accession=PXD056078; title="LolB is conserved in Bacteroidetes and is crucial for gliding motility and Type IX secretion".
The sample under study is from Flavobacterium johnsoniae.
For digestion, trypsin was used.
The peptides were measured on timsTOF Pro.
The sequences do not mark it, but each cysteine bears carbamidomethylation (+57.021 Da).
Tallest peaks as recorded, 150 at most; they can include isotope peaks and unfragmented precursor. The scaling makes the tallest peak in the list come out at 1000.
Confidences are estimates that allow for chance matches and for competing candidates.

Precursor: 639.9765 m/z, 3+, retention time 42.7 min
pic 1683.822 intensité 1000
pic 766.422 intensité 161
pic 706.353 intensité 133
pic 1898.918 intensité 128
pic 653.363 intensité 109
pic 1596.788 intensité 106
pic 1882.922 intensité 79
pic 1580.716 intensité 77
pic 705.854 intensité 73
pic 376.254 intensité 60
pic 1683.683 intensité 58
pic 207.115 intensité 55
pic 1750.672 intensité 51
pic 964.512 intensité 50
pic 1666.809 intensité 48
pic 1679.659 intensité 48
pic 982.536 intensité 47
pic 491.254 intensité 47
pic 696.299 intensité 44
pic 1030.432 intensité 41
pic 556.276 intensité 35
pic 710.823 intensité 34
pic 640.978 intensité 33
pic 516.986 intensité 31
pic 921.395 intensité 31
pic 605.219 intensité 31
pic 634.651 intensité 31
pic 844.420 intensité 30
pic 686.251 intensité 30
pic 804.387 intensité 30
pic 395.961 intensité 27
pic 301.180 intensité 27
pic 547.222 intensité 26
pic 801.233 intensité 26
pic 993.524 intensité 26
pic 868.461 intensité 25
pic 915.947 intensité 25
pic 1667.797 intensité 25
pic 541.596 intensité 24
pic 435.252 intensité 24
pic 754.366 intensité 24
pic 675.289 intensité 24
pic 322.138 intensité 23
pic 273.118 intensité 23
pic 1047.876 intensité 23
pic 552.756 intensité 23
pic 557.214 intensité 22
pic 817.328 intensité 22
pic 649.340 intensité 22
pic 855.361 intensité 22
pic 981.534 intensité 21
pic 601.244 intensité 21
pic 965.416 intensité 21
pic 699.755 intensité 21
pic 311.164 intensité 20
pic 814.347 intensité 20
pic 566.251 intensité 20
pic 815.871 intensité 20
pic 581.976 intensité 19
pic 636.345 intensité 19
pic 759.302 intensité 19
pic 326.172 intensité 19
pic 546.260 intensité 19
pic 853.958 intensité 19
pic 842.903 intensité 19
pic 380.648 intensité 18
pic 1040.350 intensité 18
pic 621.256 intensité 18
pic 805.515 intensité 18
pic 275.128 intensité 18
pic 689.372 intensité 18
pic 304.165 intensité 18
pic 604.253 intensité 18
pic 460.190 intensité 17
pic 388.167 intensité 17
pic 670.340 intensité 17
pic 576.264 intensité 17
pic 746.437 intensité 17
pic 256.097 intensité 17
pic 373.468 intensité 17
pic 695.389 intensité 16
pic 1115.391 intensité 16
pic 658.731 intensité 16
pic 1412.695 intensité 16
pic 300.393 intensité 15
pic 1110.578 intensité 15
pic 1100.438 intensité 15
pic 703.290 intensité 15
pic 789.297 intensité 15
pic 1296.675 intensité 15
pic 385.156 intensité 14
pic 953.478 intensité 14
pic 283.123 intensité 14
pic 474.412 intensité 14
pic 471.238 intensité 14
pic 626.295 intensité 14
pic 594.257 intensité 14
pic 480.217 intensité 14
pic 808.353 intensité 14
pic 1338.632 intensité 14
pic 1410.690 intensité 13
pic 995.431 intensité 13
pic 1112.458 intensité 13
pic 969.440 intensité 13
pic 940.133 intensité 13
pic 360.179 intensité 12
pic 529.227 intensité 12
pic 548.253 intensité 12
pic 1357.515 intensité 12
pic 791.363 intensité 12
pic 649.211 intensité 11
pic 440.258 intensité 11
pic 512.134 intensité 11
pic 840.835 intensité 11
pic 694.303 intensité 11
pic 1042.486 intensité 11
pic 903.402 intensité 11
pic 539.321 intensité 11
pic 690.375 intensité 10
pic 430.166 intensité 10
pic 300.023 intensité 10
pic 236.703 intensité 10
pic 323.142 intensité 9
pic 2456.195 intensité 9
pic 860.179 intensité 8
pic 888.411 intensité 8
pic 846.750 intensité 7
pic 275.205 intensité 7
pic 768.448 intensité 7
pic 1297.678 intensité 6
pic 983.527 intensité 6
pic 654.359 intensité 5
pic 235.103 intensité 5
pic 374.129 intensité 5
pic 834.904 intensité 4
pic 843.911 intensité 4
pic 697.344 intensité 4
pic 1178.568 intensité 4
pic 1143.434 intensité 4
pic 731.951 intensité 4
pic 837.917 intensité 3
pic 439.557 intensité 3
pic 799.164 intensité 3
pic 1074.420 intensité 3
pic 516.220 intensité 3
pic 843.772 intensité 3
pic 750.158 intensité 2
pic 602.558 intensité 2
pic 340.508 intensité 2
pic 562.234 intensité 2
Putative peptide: SFSWNWENTLNYTKK, 99%
Modified residues: none
Theoretical neutral mass: 1916.9057 Da
Intensity explained: 38%
Bonds covered: 11 of 14
Organism: Flavobacterium johnsoniae
Neutral mass: 1916.908 Da
Order not shown by the fragments: N8-L10
Peak assignments:
- 1683.822: y13
- 653.363: y5
- 1596.788: y12
- 705.854: y11++
- 376.254: y3
- 207.115: a2
- 964.512: y8-NH3
- 1666.809: y13-NH3
- 915.947: y14++
- 322.138: b3
- 981.534: y8
- 636.345: y5-NH3
- 604.253: b5-H2O
- 1110.578: y9
- 1296.675: y10
- 808.353: b6
- 1410.690: y11
- 539.321: y4
- 323.142: b3 isotope
- 275.205: y2
- 1297.678: y10 isotope
- 697.344: y11-NH3++